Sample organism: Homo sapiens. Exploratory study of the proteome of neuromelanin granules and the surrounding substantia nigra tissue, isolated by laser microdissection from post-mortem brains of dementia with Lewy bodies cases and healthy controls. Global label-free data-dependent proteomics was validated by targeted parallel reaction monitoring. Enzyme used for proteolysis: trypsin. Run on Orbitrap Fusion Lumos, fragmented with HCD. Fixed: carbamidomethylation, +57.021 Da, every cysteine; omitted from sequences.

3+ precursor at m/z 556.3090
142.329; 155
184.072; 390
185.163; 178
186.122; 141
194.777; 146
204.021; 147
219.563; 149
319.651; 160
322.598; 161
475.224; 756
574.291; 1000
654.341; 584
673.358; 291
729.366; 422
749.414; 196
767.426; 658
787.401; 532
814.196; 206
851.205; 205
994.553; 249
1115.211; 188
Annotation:
mz,ion
475.224,y4
574.291,y5
654.341,b6
673.358,y6
749.414,b7-H2O
767.426,b7
787.401,y7
994.553,b9
Top candidate: [Formyl]-TPDLKALLNVVDNAR
Estimated confidence: 25%
Competing matches: T[Formyl]PDLKALLNVVDNAR, probability 5%; TPDLK[Formyl]ALLNVVDNAR, probability 5%; anything else, probability 65%
Observed mass: 1665.905 Da